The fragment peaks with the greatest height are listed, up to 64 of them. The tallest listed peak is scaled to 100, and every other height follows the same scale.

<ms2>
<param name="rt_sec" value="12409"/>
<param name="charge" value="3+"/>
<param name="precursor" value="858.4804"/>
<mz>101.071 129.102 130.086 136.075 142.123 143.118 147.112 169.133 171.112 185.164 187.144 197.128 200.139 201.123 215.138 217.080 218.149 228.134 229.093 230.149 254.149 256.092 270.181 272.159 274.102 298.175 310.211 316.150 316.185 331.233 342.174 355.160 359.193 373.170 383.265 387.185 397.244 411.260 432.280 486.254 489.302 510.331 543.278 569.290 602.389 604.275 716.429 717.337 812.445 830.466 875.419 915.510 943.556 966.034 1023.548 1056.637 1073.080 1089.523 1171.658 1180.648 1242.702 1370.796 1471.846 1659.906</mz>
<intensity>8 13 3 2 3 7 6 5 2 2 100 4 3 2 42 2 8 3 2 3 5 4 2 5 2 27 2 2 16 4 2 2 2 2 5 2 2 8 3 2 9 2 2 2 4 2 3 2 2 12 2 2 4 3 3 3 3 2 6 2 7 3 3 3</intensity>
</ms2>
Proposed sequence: TLTLVDTGIGMTKADLINNLGTIAK
Probability correct: 50%
Close rivals: TLTIVDTGIGMTKADLINNLGTIAK (prob. 50%)
These differ only by I and L, which have the same mass.
Neutral mass: 2572.419 Da
Fragment matches (best match): 147.112 -> y1, 218.149 -> y2, 331.233 -> y3, 432.280 -> y4, 489.302 -> y5, 602.389 -> y6, 716.429 -> y7, 830.466 -> y8, 943.556 -> y9, 1056.637 -> y10, 1171.658 -> y11, 1242.702 -> y12, 1370.796 -> y13, 1471.846 -> y14, 1659.906 -> y16, 915.510 -> y18^2+, 966.034 -> y19^2+, 1023.548 -> y20^2+, 1073.080 -> y21^2+, 215.138 -> b2, 316.185 -> b3, 129.102 -> y1-H2O, 130.086 -> y1-NH3, 200.139 -> y2-H2O, 201.123 -> y2-NH3, 197.128 -> b2-H2O, 298.175 -> b3-H2O, 411.260 -> b4-H2O, 510.331 -> b5-H2O, 187.144 -> a2, 143.118 -> int(GI-CO), 171.112 -> int(GI), 217.080 -> int(DT), 228.134 -> int(IN), 229.093 -> int(NN), 230.149 -> int(TK), 254.149 -> int(TGI-H2O), 256.092 -> int(DTG-H2O), 272.159 -> int(TGI), 274.102 -> int(DTG), 316.150 -> int(VDT), 342.174 -> int(INN), 373.170 -> int(VDTG), 387.185 -> int(DTGI)

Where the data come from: The sample originates from Homo sapiens. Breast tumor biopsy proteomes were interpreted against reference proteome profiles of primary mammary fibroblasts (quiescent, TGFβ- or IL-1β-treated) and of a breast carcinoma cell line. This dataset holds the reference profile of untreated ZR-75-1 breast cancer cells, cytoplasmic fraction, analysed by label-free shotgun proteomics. Recorded for this sample: strain: ZR-75-1; material: cultured breast cancer cells; health: breast carcinoma cell line; method: label-free LC-MS/MS, Q Exactive. Protease used: trypsin. Note that fragmentation was by HCD.